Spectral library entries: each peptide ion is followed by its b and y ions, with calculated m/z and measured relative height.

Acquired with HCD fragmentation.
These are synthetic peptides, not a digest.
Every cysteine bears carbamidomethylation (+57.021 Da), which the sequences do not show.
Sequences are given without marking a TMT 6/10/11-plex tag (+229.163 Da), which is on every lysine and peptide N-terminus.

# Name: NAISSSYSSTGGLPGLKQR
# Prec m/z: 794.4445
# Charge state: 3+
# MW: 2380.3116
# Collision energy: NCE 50
            Peak m/z    RelativeIntensity           assignment
==============================================================
             175.119                   24                   y1
             303.178                    5                   y2
             344.213                   75                   b1
             387.263                   45                 y4++
             415.250                  100                   b2
             464.301                    4                 y6++
             528.334                   47                   b3
             615.366                   32                   b4
             702.398                   21                   b5
             789.430                   20                   b6
             830.541                    3                   y5
             927.594                   14                   y6
             952.494                    3                   b7
            1039.526                    2                   b8
            1097.699                    1                   y8
            1154.721                    4                   y9
            1255.768                    1                  y10
            1342.800                    1                  y11
            1429.832                    1                  y12
END

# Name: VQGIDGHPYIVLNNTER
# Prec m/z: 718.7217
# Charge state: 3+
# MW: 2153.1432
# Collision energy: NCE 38
            Peak m/z    RelativeIntensity           assignment
==============================================================
             175.119                   47                   y1
             304.162                    3                   y2
             329.239                   34                   b1
             405.209                    3                   y3
             457.297                   20                   b2
             468.759                   31                 b7++
             514.319                   30                   b3
             517.285                    8                 b8++
             519.252                    6                   y4
             598.817                   15                 b9++
             609.828                    2                y10++
             627.403                   23                   b4
             633.295                   20                   y5
             655.359                   14                b10++
             678.357                    2                y11++
             704.893                    5                b11++
             742.430                   63                   b5
             746.379                   42                   y6
             761.435                    3                b12++
             799.451                  100                   b6
             845.448                   64                   y7
             913.463                   13                y16++
             936.510                   31                   b7
             958.532                   57                   y8
             990.523                    8                b16++
            1121.595                   34                   y9
            1218.648                   73                  y10
END

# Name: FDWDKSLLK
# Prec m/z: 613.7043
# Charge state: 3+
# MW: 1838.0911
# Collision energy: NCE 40
            Peak m/z    RelativeIntensity           assignment
==============================================================
             376.276                   62                   y1
             377.239                   22                   b1
             489.360                   39                   y2
             492.266                  100                   b2
             523.871                   87                 y5++
             575.818                   10                 b5++
             581.384                   14                 y6++
             602.444                   20                   y3
             619.335                   21                 b6++
             674.424                   48                 y7++
             675.877                   19                 b7++
             678.345                    8                   b3
             689.476                   35                   y4
             731.937                   19                 y8++
             732.419                   24                 b8++
             793.372                   76                   b4
            1046.734                    3                   y5
            1150.630                    4                   b5
            1161.761                    2                   y6
            1237.662                    2                   b6
            1350.746                    2                   b7
            1463.830                    1                   b8
END

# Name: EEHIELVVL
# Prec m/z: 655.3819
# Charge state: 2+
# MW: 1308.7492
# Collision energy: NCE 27
            Peak m/z    RelativeIntensity           assignment
==============================================================
             231.170                    5                   y2
             369.703                    3                 b4++
             434.224                   32                 b5++
             490.766                  100                 b6++
             540.300                   61                 b7++
             589.835                   15                 b8++
             625.314                    3                   b3
             738.398                    2                   b4
             867.441                    3                   b5
             980.525                    3                   b6
            1079.593                    2                   b7
END

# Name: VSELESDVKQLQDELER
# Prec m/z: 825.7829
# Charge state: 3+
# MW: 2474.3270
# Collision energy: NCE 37
            Peak m/z    RelativeIntensity           assignment
==============================================================
             175.119                  100                   y1
             304.162                    8                   y2
             329.239                   53                   b1
             416.271                   16                   b2
             417.246                   25                   y3
             545.313                   32                   b3
             546.288                   61                   y4
             658.397                   15                   b4
             661.315                    7                   y5
             694.391                    8                 y9++
             723.416                   20                 b9++
             743.925                   60                y10++
             787.440                   36                   b5
             789.374                    7                   y6
             801.438                    3                y11++
             843.988                    9                b11++
             844.954                   12                y12++
             874.472                    3                   b6
             902.458                    8                   y7
             908.017                    6                b12++
             909.476                    4                y13++
             965.530                   22                b13++
             966.018                   20                y14++
             989.499                   27                   b7
            1030.052                    9                b14++
            1030.539                   15                y15++
            1074.055                   12                y16++
            1086.594                    2                b15++
            1088.567                    3                   b8
            1151.115                    3                b16++
END

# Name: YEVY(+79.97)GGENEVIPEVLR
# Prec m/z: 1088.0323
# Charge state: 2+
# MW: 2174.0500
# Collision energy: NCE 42
            Peak m/z    RelativeIntensity           assignment
==============================================================
             175.119                   78                   y1
             288.203                   12                   y2
             387.271                   33                   y3
             393.234                   57                   b1
             522.276                  100                   b2
             613.367                   59                   y5
             621.345                   39                   b3
             726.451                   16                   y6
             825.519                   13                   y7
             864.374                   15                   b4
             921.396                    6                   b5
             954.562                    7                   y8
             978.417                   12                   b6
            1068.605                   10                   y9
            1107.460                   10                   b7
            1221.503                    8                   b8
            1311.690                    9                  y12
            1350.545                   10                   b9
END

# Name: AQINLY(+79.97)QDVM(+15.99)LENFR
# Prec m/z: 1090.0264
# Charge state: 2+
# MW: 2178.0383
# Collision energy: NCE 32
            Peak m/z    RelativeIntensity           assignment
==============================================================
             175.119                   28                   y1
             301.207                   64                   b1
             322.187                   14                   y2
             429.266                  100                   b2
             436.230                   41                   y3
             542.350                   63                   b3
             565.273                   16                   y4
             656.393                   56                   b4
             678.357                   19                   y5
             769.477                   34                   b5
             825.392                    8                   y6
             924.461                   25                   y7
            1012.507                   19                   b6
            1039.488                    4                   y8
            1140.565                   10                   b7
            1167.546                    4                   y9
            1255.592                   40                   b8
            1354.661                   13                   b9
            1410.576                    5                  y10
            1501.696                    3                  b10
            1637.703                    7                  y12
END

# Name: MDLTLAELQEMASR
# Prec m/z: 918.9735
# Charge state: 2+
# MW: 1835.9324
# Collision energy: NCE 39
            Peak m/z    RelativeIntensity           assignment
==============================================================
             175.119                   26                   y1
             262.151                    6                   y2
             361.211                   24                   b1
             464.229                   29                   y4
             476.238                  100                   b2
             482.232                    1                 y8++
             589.322                   22                   b3
             593.271                    6                   y5
             690.369                   33                   b4
             721.330                    6                   y6
             803.453                   25                   b5
             834.414                   22                   y7
             874.491                   21                   b6
             963.456                    7                   y8
            1003.533                   34                   b7
            1034.494                   17                   y9
            1116.617                   10                   b8
            1147.578                   12                  y10
            1244.676                    4                   b9
            1248.625                   16                  y11
            1361.709                   21                  y12
            1373.718                    4                  b10
            1476.736                   10                  y13
            1662.828                    2                  b13
END

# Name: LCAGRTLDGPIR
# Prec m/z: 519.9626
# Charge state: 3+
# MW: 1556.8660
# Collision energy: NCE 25
            Peak m/z    RelativeIntensity           assignment
==============================================================
             175.119                   11                   y1
             343.254                    1                   b1
             394.226                    6                 b5++
             442.277                   52                   y4
             444.750                    1                 b6++
             503.285                    1                   b2
             557.304                    4                   y5
             558.805                  100                 b8++
             574.322                    2                   b3
             587.316                    9                 b9++
             608.317                    2                y11++
             635.842                    2                b10++
             670.388                    2                   y6
             692.384                   17                b11++
             771.436                    4                   y7
END

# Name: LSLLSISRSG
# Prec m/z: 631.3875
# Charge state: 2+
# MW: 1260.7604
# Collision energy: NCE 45
            Peak m/z    RelativeIntensity           assignment
==============================================================
             163.071                   14                   y2
             319.172                   10                   y3
             343.254                   62                   b1
             406.204                   16                   y4
             430.286                   80                   b2
             519.289                    9                   y5
             543.370                  100                   b3
             550.355                    7                 b8++
             606.321                   18                   y6
             656.454                   69                   b4
             719.405                   13                   y7
             743.486                   69                   b5
             832.489                   11                   y8
             919.521                   31                   y9
             943.603                    5                   b7
END